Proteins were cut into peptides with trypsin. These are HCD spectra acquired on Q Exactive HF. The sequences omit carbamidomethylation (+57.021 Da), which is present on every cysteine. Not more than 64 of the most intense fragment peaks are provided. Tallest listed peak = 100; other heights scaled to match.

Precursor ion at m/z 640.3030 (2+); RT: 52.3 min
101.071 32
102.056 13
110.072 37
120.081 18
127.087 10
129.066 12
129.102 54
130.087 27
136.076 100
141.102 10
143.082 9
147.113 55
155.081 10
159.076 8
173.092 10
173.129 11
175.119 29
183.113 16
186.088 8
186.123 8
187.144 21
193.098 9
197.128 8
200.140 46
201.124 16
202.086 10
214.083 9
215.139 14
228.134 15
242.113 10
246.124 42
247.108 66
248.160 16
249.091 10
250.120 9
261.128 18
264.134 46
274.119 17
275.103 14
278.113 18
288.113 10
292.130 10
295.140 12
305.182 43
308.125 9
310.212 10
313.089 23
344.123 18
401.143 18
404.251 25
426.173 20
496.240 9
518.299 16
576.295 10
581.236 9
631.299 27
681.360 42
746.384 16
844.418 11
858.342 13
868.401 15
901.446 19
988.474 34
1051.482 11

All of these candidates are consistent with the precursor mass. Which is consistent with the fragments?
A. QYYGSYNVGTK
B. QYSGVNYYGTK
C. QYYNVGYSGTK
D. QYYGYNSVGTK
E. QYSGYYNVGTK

Chosen: E (QYSGYYNVGTK). Matched b and y ions per candidate: 8 for A, 8 for B, 5 for C, 6 for D and 10 for E.

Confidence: high, 99%
Interpreted peaks: 101.071 a1, 129.102 y1-H2O, 130.087 y1-NH3, 136.076 imm Y, 147.113 y1, 159.076 internal-GT, 248.160 y2, 250.120 internal-YN-CO, 264.134 a2, 274.119 b2-H2O, 275.103 b2-NH3, 278.113 internal-YN, 292.130 b2, 305.182 y3, 308.125 internal-YSG, 404.251 y4, 518.299 y5, 581.236 b5-H2O, 631.299 p-H2O++, 681.360 y6, 844.418 y7, 858.342 b7-H2O, 901.446 y8, 988.474 y9